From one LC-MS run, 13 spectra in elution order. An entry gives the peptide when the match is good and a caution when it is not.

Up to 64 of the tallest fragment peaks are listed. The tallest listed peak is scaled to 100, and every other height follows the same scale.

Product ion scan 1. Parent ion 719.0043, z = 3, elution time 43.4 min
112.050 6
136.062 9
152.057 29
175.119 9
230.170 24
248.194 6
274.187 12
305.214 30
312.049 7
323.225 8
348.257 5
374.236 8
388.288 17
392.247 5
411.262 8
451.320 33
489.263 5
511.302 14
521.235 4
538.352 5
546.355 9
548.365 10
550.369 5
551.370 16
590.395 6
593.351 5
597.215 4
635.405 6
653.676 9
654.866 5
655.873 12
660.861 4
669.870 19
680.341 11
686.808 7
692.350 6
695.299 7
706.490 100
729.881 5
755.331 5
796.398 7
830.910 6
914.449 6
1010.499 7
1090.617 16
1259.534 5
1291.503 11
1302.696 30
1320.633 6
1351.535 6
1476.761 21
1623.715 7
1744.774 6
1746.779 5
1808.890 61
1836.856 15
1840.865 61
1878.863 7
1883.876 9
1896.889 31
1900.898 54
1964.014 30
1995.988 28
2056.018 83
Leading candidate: [TMTpro]-C[Carbamidomethyl]DSS[Phospho]PDSAEDVRK[TMTpro] isolated at M+1
Conf.: toss-up
Runners-up: [TMTpro]-C[Carbamidomethyl]DSSPDS[Phospho]AEDVRK[TMTpro] isolated at M+1 [long shot]; [TMTpro]-C[Carbamidomethyl]DS[Phospho]SPDSAEDVRK[TMTpro] isolated at M+1 [long shot]
Taxon: Bos taurus
Fragment annotation for the leading candidate:
451.320: y1 +K[TMTpro]
706.490: y3 +VR
411.262: y4^2+ +D
511.302: y6^2+ +AE
660.861: y9^2+ +PDS
590.395: y2-NH3
1090.617: y7-H2O
1302.696: y9-H2O
1476.761: y11-H3PO4
796.398: y12-H3PO4^2+
305.214: intact tag

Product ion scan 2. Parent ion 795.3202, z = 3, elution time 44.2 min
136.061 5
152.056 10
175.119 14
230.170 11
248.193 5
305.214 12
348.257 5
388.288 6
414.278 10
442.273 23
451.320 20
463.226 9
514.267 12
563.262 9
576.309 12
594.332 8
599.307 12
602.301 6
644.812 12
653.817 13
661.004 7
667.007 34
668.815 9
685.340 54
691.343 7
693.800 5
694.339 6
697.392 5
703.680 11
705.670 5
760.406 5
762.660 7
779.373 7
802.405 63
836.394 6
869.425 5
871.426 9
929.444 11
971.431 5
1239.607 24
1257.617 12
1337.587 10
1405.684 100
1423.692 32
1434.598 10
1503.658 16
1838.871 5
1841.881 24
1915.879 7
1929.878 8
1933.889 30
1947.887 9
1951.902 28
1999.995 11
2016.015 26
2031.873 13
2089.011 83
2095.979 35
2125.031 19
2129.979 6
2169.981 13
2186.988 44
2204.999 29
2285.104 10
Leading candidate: [TMTpro]-HC[Carbamidomethyl]T[Phospho]PS[Phospho]PDRS[Phospho]PELSSNR
Conf.: near certain
Cleavages seen: 7 of 15
Taxon: Mus musculus
Fragment annotation:
175.119: y1 +R
463.226: y4 +SSN
576.309: y5 +L
802.405: y7 +PE
1337.587: y11
442.273: b1 +[TMTpro]-H
602.301: b2 +C[Carbamidomethyl]
871.426: y8-H3PO4
514.267: y9-H3PO4^2+
1239.607: y11-H3PO4
1503.658: y13-H3PO4
685.340: b3-H3PO4
414.278: a1
762.660: p-H3PO4^3+
305.214: intact tag

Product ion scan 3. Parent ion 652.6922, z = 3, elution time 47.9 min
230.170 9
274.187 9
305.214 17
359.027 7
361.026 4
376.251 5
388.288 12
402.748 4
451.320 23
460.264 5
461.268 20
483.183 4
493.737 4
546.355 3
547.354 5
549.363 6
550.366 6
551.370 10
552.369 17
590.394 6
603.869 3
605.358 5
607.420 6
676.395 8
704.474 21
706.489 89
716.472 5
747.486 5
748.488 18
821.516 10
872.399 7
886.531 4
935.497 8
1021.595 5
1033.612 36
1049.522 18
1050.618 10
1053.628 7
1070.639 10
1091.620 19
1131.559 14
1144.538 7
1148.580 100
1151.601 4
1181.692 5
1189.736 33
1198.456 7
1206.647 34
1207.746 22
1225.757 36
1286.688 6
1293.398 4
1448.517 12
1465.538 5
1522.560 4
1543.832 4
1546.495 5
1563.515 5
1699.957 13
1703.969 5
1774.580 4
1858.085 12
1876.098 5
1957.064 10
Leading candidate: [TMTpro]-AAASAPAPET[Phospho]PRK[TMTpro] isolated at M+1
Conf.: likely
Fragment annotation:
451.320: y1 +K[TMTpro]
607.420: y2 +R
704.474: y3 +P
376.251: b1 +[TMTpro]-A
605.358: b4 +AAS
676.395: b5 +A
590.394: y2-NH3
1181.692: y8-H3PO4
305.214: intact tag

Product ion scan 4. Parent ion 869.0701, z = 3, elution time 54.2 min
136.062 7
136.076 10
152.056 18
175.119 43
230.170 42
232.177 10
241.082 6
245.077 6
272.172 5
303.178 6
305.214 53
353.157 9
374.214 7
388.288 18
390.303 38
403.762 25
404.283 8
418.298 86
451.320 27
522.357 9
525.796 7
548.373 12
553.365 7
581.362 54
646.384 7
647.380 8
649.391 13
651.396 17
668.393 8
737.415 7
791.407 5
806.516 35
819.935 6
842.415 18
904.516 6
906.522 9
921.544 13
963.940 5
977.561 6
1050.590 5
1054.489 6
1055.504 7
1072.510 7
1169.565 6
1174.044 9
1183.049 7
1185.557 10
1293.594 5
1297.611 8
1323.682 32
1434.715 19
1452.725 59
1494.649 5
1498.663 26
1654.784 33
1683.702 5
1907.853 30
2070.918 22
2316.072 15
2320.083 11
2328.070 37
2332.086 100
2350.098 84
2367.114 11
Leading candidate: [TMTpro]-IYSS[Phospho]DSDEGSEEDK[TMTpro]AQR isolated at M+1
Conf.: very likely
Cleavages seen: 12 of 16
Taxon: Mus musculus
Fragment annotation:
175.119: y1 +R
303.178: y2 +Q
374.214: y3 +A
806.516: y4 +K[TMTpro]
403.762: y4^2+
921.544: y5 +D
1050.590: y6 +E
525.796: y6^2+
1323.682: y9 +GSE
1452.725: y10 +E
1654.784: y12 +SD
418.298: b1 +[TMTpro]-I
581.362: b2 +Y
668.393: b3 +S
904.516: y5-NH3
1434.715: y10-H2O
737.415: b4-H3PO4
390.303: a1
553.365: a2
245.077: DE internal
136.076: imm. Y
305.214: intact tag

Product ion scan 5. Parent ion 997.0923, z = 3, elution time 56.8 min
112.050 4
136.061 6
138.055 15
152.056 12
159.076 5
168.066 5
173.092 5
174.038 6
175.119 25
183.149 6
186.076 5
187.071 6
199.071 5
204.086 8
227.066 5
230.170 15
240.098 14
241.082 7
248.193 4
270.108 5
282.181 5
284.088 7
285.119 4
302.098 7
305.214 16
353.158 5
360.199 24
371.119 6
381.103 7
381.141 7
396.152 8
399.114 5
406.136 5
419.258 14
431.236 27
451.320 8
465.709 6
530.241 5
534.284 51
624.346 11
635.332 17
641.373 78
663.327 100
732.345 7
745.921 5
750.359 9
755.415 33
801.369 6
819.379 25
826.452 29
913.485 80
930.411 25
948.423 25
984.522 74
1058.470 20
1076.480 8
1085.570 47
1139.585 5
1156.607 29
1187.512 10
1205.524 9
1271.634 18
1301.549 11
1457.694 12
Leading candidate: [TMTpro]-NDESS[Phospho]EQENN[Deamidated]GEDATASANPLAGQR
Conf.: likely
Runners-up: [TMTpro]-NDESS[Phospho]EQEN[Deamidated]NGEDATASANPLAGQR [long shot]
Taxon: Mus musculus
Fragment annotation for the leading candidate:
175.119: y1 +R
360.199: y3 +GQ
431.236: y4 +A
641.373: y6 +PL
755.415: y7 +N
826.452: y8 +A
913.485: y9 +S
984.522: y10 +A
1085.570: y11 +T
1156.607: y12 +A
1271.634: y13 +D
1457.694: y15 +GE
419.258: b1 +[TMTpro]-N
534.284: b2 +D
663.327: b3 +E
750.359: b4 +S
624.346: y6-NH3
1139.585: y12-NH3
732.345: b4-H2O
819.379: b5-H3PO4
948.423: b6-H3PO4
1076.480: b7-H3PO4
1205.524: b8-H3PO4
635.332: a3
159.076: AS internal
173.092: AT internal
187.071: GE internal
282.181: PLA internal
284.088: N[Deamidated]GE-H2O internal
302.098: N[Deamidated]GE internal
305.214: intact tag

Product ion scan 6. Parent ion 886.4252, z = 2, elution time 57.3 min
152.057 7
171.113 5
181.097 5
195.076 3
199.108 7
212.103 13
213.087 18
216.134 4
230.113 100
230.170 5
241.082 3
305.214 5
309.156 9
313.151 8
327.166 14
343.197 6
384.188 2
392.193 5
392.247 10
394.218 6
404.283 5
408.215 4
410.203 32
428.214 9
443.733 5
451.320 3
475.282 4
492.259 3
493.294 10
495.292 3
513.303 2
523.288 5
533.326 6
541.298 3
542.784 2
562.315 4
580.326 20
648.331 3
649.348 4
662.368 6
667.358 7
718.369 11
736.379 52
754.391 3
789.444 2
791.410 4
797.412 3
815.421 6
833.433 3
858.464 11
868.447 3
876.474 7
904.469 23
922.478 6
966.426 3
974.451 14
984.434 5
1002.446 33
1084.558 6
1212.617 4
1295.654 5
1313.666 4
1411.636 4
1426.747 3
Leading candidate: [TMTpro]-STSSS[Phospho]PAPTQTLPN
Conf.: very likely
Cleavages seen: 7 of 13
Taxon: Mus musculus
Cleavage: one end was not made by the enzyme
Fragment annotation:
230.113: y2 +PN
343.197: y3 +L
392.247: b1 +[TMTpro]-S
493.294: b2 +T
580.326: b3 +S
667.358: b4 +S
1002.446: b7 +S[Phospho]PA
212.103: y2-H2O
213.087: y2-NH3
475.282: b2-H2O
562.315: b3-H2O
649.348: b4-H2O
736.379: b5-H3PO4
833.433: b6-H3PO4
904.469: b7-H3PO4
984.434: b7-H2O
1411.636: b11-H2O
974.451: a7
171.113: PT-CO internal
181.097: PT-H2O internal
199.108: PT internal
309.156: PTQ-H2O internal
327.166: PTQ internal
428.214: PTQT internal
541.298: PTQTL internal
305.214: intact tag

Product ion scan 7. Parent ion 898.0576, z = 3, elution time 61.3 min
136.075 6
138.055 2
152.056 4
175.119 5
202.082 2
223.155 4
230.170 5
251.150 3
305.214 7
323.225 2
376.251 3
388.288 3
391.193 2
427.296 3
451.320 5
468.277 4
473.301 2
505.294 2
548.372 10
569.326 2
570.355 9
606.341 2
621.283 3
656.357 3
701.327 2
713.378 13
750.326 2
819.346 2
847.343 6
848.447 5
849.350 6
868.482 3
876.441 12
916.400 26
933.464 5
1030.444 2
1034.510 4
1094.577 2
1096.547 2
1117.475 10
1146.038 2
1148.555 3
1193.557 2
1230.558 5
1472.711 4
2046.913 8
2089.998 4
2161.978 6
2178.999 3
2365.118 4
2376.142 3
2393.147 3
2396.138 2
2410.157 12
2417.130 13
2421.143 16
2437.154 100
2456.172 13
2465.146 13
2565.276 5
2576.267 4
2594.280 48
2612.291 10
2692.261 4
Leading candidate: [TMTpro]-YTSGYGTNSELSNPS[Phospho]ETESER
Conf.: near certain
Cleavages seen: 12 of 20
Taxon: Mus musculus
Cleavage: one end was not made by the enzyme
Fragment annotation:
175.119: y1 +R
391.193: y3 +SE
621.283: y5 +TE
750.326: y6 +E
468.277: b1 +[TMTpro]-Y
569.326: b2 +T
656.357: b3 +S
713.378: b4 +G
876.441: b5 +Y
933.464: b6 +G
1034.510: b7 +T
1148.555: b8 +N
819.346: y7-H3PO4
916.400: y8-H3PO4
1030.444: y9-H3PO4
1117.475: y10-H3PO4
1230.558: y11-H3PO4
848.447: a5
136.075: imm. Y
305.214: intact tag

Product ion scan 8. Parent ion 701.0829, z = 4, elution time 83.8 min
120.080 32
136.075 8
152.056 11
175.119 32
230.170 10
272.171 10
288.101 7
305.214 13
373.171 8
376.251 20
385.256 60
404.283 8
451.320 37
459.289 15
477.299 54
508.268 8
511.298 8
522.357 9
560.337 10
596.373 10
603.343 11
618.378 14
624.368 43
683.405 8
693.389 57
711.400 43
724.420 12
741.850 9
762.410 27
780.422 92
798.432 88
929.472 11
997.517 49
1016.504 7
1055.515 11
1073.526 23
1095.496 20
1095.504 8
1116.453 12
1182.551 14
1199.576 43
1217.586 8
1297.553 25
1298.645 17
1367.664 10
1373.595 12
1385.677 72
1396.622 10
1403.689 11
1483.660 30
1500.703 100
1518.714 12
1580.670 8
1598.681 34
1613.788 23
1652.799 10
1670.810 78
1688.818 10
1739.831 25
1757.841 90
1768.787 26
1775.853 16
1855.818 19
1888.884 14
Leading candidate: [TMTpro]-ATFSSM[Oxidation]SGLDSVSDSGEGRGS[Phospho]PLR isolated at M+1
Conf.: very likely
Cleavages seen: 14 of 23
Taxon: Mus musculus
Fragment annotation:
175.119: y1 +R
385.256: y3 +PL
1095.496: y10
1297.553: y12 +SD
1396.622: y13 +V
1483.660: y14 +S
1598.681: y15 +D
1768.787: y17 +GL
1855.818: y18 +S
376.251: b1 +[TMTpro]-A
477.299: b2 +T
624.368: b3 +F
711.400: b4 +S
798.432: b5 +S
511.298: y5-H3PO4
724.420: y7-H3PO4
997.517: y10-H3PO4
1199.576: y12-H3PO4
1298.645: y13-H3PO4
1385.677: y14-H3PO4
1500.703: y15-H3PO4
1580.670: y15-H2O
1613.788: y16-H3PO4
1670.810: y17-H3PO4
1757.841: y18-H3PO4
459.289: b2-H2O
693.389: b4-H2O
780.422: b5-H2O
596.373: a3
683.405: a4
373.171: SGLD internal
120.080: imm. F
305.214: intact tag

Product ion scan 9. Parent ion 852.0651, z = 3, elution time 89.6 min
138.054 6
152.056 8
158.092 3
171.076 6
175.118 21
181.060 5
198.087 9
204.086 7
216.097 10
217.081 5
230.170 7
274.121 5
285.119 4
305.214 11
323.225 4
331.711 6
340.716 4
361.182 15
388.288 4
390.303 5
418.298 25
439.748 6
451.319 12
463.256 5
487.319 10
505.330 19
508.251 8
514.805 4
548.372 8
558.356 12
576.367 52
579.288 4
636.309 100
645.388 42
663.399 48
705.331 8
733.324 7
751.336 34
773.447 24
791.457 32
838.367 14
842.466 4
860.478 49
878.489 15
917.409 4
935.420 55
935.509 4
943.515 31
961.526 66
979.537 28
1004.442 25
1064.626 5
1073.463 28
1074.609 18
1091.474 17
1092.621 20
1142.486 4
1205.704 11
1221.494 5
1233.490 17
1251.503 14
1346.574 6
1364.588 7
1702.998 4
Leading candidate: [TMTpro]-LSASQSTLLC[Carbamidomethyl]S[Phospho]SPSN[Deamidated]GAFGER
Conf.: very likely
Cleavages seen: 17 of 20
Taxon: Mus musculus
Fragment annotation:
175.118: y1 +R
361.182: y3 +GE
508.251: y4 +F
579.288: y5 +A
636.309: y6 +G
751.336: y7 +N[Deamidated]
838.367: y8 +S
935.420: y9 +P
418.298: b1 +[TMTpro]-L
505.330: b2 +S
576.367: b3 +A
663.399: b4 +S
791.457: b5 +Q
878.489: b6 +S
979.537: b7 +T
1092.621: b8 +L
1205.704: b9 +L
158.092: y1-NH3
733.324: y7-H2O
917.409: y9-H2O
1004.442: y10-H2O
1091.474: y11-H3PO4
1251.503: y12-H3PO4
1364.588: y13-H3PO4
487.319: b2-H2O
558.356: b3-H2O
645.388: b4-H2O
773.447: b5-H2O
860.478: b6-H2O
961.526: b7-H2O
1074.609: b8-H2O
390.303: a1
548.372: a3
1064.626: a8
198.087: SQ-H2O internal
216.097: SQ internal
274.121: LC[Carbamidomethyl] internal
305.214: intact tag

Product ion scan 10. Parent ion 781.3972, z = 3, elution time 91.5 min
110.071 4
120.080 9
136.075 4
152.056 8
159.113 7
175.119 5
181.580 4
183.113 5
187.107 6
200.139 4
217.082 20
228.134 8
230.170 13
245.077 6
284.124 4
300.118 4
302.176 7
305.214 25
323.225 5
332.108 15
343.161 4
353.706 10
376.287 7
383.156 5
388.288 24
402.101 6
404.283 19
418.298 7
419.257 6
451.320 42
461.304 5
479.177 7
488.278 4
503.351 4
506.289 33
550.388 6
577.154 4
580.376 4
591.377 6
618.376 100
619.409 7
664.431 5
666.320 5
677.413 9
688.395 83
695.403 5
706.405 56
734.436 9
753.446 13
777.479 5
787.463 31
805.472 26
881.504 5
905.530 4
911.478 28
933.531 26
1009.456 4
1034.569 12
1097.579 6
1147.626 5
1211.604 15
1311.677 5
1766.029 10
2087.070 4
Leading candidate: [TMTpro]-GGSISVQVN[Deamidated]S[Phospho]VK[TMTpro]FDSE
Conf.: toss-up
Runners-up: [TMTpro]-GGSISVQVNSVK[TMTpro]FDS[Phospho]E isolated at M+1 [long shot]
Fragment annotation for the leading candidate:
419.257: b2 +[TMTpro]-GG
506.289: b3 +S
706.405: b5 +IS
805.472: b6 +V
933.531: b7 +Q
1147.626: b9 +VN[Deamidated]
217.082: y2-H2O
332.108: y3-H2O
479.177: y4-H2O
911.478: y5-H2O
1097.579: y7-H3PO4
1311.677: y9-H3PO4
488.278: b3-H2O
688.395: b5-H2O
787.463: b6-H2O
777.479: a6
159.113: SV-CO internal
187.107: SV internal
200.139: VQ-CO internal
228.134: VQ internal
343.161: QVN[Deamidated] internal
580.376: K[TMTpro]F internal
695.403: K[TMTpro]FD internal
120.080: imm. F
305.214: intact tag

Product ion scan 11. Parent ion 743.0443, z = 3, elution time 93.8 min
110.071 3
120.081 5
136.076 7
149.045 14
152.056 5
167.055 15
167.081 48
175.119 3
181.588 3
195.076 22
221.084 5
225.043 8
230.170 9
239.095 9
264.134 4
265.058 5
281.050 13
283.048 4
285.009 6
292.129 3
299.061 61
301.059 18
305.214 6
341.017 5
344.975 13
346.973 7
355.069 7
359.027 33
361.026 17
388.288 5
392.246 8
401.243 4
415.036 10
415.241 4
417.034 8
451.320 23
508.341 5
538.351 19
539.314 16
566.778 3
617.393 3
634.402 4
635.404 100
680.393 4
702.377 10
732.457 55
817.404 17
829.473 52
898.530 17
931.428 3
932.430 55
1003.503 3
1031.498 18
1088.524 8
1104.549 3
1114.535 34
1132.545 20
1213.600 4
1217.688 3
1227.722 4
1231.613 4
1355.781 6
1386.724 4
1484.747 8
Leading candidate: [TMTpro]-SFYDDVTVPS[Phospho]PPSK[TMTpro]
Conf.: near certain
Cleavages seen: 12 of 13
Taxon: Mus musculus
Cleavage: one end was not made by the enzyme
Fragment annotation:
451.320: y1 +K[TMTpro]
538.351: y2 +S
635.404: y3 +P
732.457: y4 +P
392.246: b1 +[TMTpro]-S
539.314: b2 +F
702.377: b3 +Y
817.404: b4 +D
932.430: b5 +D
1031.498: b6 +V
1132.545: b7 +T
1231.613: b8 +V
617.393: y3-H2O
401.243: y5-H3PO4^2+
898.530: y6-H3PO4
1114.535: b7-H2O
1213.600: b8-H2O
1003.503: a6
1104.549: a7
265.058: PS[Phospho] internal
120.081: imm. F
136.076: imm. Y
305.214: intact tag

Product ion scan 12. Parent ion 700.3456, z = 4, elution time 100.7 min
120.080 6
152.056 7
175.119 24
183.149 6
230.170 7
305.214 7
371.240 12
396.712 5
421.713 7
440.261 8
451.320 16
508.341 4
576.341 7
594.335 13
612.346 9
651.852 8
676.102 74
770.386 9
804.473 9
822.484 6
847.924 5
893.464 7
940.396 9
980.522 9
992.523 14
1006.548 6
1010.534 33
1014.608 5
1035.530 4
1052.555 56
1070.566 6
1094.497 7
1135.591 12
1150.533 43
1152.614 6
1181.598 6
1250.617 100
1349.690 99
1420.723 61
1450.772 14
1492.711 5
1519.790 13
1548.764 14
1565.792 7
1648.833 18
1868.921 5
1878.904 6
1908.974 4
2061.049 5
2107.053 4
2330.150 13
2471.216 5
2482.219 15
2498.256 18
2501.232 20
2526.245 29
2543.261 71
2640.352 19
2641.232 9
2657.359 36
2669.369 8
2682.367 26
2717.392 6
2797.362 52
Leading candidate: unidentified

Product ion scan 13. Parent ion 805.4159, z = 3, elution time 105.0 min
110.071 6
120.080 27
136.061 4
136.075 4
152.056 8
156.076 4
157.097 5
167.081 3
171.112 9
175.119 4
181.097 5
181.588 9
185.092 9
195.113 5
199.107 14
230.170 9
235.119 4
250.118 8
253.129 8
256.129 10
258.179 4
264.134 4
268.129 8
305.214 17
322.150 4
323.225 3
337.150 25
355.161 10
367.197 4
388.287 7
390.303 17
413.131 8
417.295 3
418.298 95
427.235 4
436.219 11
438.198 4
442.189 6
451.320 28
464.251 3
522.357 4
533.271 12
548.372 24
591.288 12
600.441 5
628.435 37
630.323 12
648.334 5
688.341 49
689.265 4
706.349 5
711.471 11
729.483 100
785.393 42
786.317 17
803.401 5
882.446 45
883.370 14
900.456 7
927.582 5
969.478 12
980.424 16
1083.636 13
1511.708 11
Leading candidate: [TMTpro]-IPITPTSSFVSPPPPTAS[Phospho]PH
Conf.: very likely
Runners-up: [TMTpro]-IPITPTSSFVSPPPPT[Phospho]ASPH [long shot]
Cleavages seen: 10 of 19
Taxon: Mus musculus
Cleavage: one end was not made by the enzyme
Fragment annotation for the leading candidate:
156.076: y1 +H
253.129: y2 +P
689.265: y6
786.317: y7 +P
883.370: y8 +P
442.189: y8^2+
980.424: y9 +P
418.298: b1 +[TMTpro]-I
628.435: b3 +PI
729.483: b4 +T
927.582: b6 +PT
235.119: y2-H2O
322.150: y3-H3PO4
591.288: y6-H3PO4
688.341: y7-H3PO4
785.393: y8-H3PO4
882.446: y9-H3PO4
969.478: y10-H3PO4
711.471: b4-H2O
1083.636: b8-H2O
390.303: a1
600.441: a3
157.097: SP-CO internal
167.081: SP-H2O internal
171.112: TP-CO internal
181.097: TP-H2O internal
185.092: SP internal
195.113: PP internal
199.107: TP internal
367.197: PPTA internal
464.251: PPPTA internal
110.071: imm. H
120.080: imm. F
305.214: intact tag

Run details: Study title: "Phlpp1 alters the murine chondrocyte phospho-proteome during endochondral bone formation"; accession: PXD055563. The sample was taken from Mus musculus. Sample conditions: material: chondrocytes; extract: phosphopeptide enriched (Fe-NTA); fraction: 10. Protease used: trypsin. The data come from Orbitrap Fusion Lumos.